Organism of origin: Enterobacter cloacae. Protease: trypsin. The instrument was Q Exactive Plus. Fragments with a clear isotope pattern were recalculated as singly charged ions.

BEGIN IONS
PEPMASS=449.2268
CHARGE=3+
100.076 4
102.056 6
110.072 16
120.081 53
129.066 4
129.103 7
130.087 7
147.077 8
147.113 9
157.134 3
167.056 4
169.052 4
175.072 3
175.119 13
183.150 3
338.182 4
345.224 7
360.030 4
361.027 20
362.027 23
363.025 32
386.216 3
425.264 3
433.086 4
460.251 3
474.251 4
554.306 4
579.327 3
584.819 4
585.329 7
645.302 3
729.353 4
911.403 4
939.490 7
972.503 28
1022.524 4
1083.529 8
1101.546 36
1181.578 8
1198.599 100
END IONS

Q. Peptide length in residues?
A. Its length is 10 residues.

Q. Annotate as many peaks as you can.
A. 175.119 (y1) | 425.264 (y3) | 554.306 (y4) | 972.503 (y7) | 1101.546 (y8) | 1198.599 (y9) | 1083.529 (y8-H2O) | 1181.578 (y9-NH3) | 645.302 (PEFRD internal) | 102.056 (imm(E)) | 110.072 (imm(H)) | 120.081 (imm(F))

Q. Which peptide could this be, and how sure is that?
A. FPEFRDEHIR (almost certain)

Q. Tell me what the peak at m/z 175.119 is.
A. You are looking at y1 at m/z 175.119, which corresponds to the last residue (R), charge 1+.

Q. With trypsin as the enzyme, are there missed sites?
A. 1: after R5.

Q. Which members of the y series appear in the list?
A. y1, y3, y4, y7, y8 and y9.